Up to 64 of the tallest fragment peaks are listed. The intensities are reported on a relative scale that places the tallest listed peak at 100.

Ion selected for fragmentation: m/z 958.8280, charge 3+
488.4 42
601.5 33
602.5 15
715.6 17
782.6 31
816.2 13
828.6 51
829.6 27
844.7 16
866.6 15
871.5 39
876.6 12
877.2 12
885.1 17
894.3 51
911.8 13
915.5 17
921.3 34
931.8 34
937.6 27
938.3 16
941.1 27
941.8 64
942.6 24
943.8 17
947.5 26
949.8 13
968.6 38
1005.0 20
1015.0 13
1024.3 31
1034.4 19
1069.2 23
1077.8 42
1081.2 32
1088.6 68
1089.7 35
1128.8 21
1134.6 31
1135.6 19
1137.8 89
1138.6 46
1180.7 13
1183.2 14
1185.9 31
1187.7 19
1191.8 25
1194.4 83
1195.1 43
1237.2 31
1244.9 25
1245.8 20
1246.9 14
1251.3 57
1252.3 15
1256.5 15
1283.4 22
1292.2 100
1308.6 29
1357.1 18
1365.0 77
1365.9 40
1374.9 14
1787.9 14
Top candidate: YEAEDLSLLHTTQEGVM[Oxidation]LNLINNLK
Certainty: 0.99
Modified residues: oxidation on M17
Formula: C125H204N32O43S
Mass error: +4.9 ppm
Matched intensity: 56%
Peak identities: {"b20++": 1137.8, "b21++": 1194.4, "b24++": 1365.0, "y9+": 1088.6, "y8+": 941.8, "b22++": 1251.3, "y7+": 828.6, "b16++": 894.3, "y19++": 1077.8, "y4+": 488.4, "y9+ isotope": 1089.7, "y16++ or b8+": 921.3, "y5+": 601.5, "b19++": 1081.2, "b18++": 1024.3, "b23++": 1308.6, "y7+ isotope": 829.6, "y11+": 1244.9, "y21++": 1191.8, "y8+ isotope": 942.6, "b20-H2O++": 1128.8, "y11+ isotope": 1245.8, "y10+": 1187.7, "y18++ or b9+": 1034.4, "b16-H2O++": 885.1, "b15++": 844.7, "y5+ isotope": 602.5, "y22++": 1256.5, "b18-H2O++": 1015.0, "b14++": 816.2}

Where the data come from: The study's record names Bathymodiolus thermophilus and Bathymodiolus azoricus. Conditions of this sample: material: gill tissue. Proteins were digested with trypsin. Fragment tolerance: 0.5 m/z.